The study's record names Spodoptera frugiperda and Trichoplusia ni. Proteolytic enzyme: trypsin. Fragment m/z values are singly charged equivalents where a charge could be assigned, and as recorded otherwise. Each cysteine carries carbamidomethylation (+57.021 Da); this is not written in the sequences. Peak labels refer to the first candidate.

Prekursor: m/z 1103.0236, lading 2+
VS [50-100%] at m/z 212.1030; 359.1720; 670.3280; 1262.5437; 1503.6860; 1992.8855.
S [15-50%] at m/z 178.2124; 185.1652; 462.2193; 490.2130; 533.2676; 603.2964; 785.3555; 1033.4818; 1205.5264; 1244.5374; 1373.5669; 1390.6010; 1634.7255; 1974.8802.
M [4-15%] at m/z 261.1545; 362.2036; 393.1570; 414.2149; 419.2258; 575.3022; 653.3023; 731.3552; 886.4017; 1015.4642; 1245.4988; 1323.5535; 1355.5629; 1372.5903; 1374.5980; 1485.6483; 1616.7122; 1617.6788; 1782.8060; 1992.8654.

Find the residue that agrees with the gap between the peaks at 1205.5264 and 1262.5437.
Here the gap is 57.0173, a match for glycine (G) with its residue mass of 57.0215.

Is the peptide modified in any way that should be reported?
Yes. Modification entry: deamidation on N14.

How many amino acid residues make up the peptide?
21 residues in total.

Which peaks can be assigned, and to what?
  185.1652 a2
  212.1030 int(PN)
  261.1545 y3
  359.1720 int(PNF)
  362.2036 y4
  393.1570 int(NFM)
  419.2258 y5
  490.2130 int(PNFM)
  533.2676 y6
  603.2964 int(PNFML)
  653.3023 y7-NH3
  670.3280 y7
  731.3552 int(PNFMLQ)
  785.3555 y8
  886.4017 y9
  1015.4642 y10-H2O
  1205.5264 y12
  1244.5374 y13-H2O
  1262.5437 y13
  1372.5903 y14-H2O
  1373.5669 y14-NH3
  1390.6010 y14
  1503.6860 y15
  1616.7122 y16-H2O
  1634.7255 y16
  1974.8802 y19-H2O
  1992.8855 y19

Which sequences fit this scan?
VIPNFMLQGGDFTN[Deamidated]HNGTGGK [almost certain, 99%]

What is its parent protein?
Peptidyl-prolyl cis-trans isomerase (LOC118268330, A0A2H1V328, Spodoptera frugiperda), residues 56 to 76; the same sequence is also encoded elsewhere (other genes: 1).